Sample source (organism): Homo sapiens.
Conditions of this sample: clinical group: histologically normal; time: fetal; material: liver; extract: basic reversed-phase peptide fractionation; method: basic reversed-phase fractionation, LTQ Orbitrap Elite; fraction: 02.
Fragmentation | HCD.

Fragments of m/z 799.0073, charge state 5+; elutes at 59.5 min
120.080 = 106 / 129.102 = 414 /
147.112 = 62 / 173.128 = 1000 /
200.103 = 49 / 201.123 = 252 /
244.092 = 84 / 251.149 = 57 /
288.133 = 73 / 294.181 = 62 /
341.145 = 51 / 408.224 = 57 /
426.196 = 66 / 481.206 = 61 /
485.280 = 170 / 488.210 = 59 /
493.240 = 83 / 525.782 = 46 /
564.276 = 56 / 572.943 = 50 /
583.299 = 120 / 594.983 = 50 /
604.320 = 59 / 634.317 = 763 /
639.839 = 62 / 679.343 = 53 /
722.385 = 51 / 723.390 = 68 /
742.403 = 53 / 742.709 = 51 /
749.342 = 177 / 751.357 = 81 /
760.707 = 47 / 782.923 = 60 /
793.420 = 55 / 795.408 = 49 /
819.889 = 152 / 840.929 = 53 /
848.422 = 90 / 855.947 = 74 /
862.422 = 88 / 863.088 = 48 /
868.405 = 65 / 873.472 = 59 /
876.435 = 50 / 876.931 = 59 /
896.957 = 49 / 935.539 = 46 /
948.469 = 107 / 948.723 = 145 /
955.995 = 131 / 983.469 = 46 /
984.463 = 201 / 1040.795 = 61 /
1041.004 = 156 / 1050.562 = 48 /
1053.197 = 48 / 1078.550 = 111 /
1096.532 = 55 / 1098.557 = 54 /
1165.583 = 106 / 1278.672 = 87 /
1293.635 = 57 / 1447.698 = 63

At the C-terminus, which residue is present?
K, lysine.

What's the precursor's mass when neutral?
That works out to 3990.000 Da: (m/z − 1.00728) × 5.

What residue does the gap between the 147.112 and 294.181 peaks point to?
A gap of 147.069 fits phenylalanine (F), residue mass 147.068.

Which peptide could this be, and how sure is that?
SLGDAIKHLDDLKGTFAQLSELHC[Carbamidomethyl]DKLHVDPENFK, 0.99

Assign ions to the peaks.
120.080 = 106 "imm F" / 129.102 = 414 "y1-H2O+" /
147.112 = 62 "y1+" / 173.128 = 1000 "a2+" /
200.103 = 49 "int. AQ" / 201.123 = 252 "b2+" /
244.092 = 84 "int. EN" / 251.149 = 57 "int. HL" /
288.133 = 73 "none" / 294.181 = 62 "y2+" /
341.145 = 51 "int. PEN" / 408.224 = 57 "y3+" /
426.196 = 66 "b5-H2O+" / 481.206 = 61 "int. HLDD" /
485.280 = 170 "none" / 488.210 = 59 "int. PENF" /
493.240 = 83 "y8++" / 525.782 = 46 "b10++" /
564.276 = 56 "none" / 572.943 = 50 "none" /
583.299 = 120 "b11++" / 594.983 = 50 "b17+++" /
604.320 = 59 "none" / 634.317 = 763 "y5+" /
639.839 = 62 "b12++" / 679.343 = 53 "none" /
722.385 = 51 "none" / 723.390 = 68 "b14-H2O++" /
742.403 = 53 "none" / 742.709 = 51 "none" /
749.342 = 177 "y6+" / 751.357 = 81 "y12++" /
760.707 = 47 "y19+++" / 782.923 = 60 "b15++" /
793.420 = 55 "none" / 795.408 = 49 "parent-H2O^5" /
819.889 = 152 "y13++" / 840.929 = 53 "none" /
848.422 = 90 "y7+" / 855.947 = 74 "none" /
862.422 = 88 "y22+++" / 863.088 = 48 "none" /
868.405 = 65 "none" / 873.472 = 59 "none" /
876.435 = 50 "y14++" / 876.931 = 59 "y14++ 13C" /
896.957 = 49 "none" / 935.539 = 46 "b9+" /
948.469 = 107 "none" / 948.723 = 145 "none" /
955.995 = 131 "b18++" / 983.469 = 46 "none" /
984.463 = 201 "y16++" / 1040.795 = 61 "none" /
1041.004 = 156 "y17++" / 1050.562 = 48 "b10+" /
1053.197 = 48 "none" / 1078.550 = 111 "none" /
1096.532 = 55 "y18-NH3++" / 1098.557 = 54 "y9+" /
1165.583 = 106 "b11+" / 1278.672 = 87 "b12+" /
1293.635 = 57 "none" / 1447.698 = 63 "none"

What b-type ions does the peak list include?
b2, b9, b10, b11, b12, b15, b17 and b18.